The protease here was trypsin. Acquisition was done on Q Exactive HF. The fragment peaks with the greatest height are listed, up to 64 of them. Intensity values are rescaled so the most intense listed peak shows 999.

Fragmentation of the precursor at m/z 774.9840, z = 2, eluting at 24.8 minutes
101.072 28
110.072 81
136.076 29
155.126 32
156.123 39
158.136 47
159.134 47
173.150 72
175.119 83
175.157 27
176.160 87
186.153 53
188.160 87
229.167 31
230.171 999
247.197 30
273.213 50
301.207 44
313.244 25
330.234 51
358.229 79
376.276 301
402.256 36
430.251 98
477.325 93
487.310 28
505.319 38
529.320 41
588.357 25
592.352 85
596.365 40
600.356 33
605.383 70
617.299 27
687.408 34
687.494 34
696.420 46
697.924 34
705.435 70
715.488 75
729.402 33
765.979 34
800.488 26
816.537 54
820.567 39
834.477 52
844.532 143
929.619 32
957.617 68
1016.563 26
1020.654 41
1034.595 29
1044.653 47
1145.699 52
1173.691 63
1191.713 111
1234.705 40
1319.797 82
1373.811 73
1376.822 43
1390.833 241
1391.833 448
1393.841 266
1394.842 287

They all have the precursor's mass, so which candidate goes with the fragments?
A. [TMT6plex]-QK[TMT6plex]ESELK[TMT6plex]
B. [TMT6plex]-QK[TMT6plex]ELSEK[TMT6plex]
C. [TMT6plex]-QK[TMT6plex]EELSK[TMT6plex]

B ([TMT6plex]-QK[TMT6plex]ELSEK[TMT6plex]). How many b and y ions match? 9 for A, 12 for B and 9 for C.

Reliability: 0.98
Ion assignments:
m/z 376.276: y1 +K[TMT6plex]
m/z 505.319: y2 +E
m/z 592.352: y3 +S
m/z 705.435: y4 +L
m/z 834.477: y5 +E
m/z 596.365: y6++ +K[TMT6plex]
m/z 358.229: b1 +[TMT6plex]-Q
m/z 715.488: b2 +K[TMT6plex]
m/z 844.532: b3 +E
m/z 957.617: b4 +L
m/z 1044.653: b5 +S
m/z 1173.691: b6 +E
m/z 487.310: y2-H2O
m/z 330.234: a1
m/z 687.494: a2
m/z 816.537: a3
m/z 929.619: a4
m/z 1145.699: a6
m/z 765.979: precursor-H2O++
m/z 101.072: immonium Q
m/z 230.171: tag ion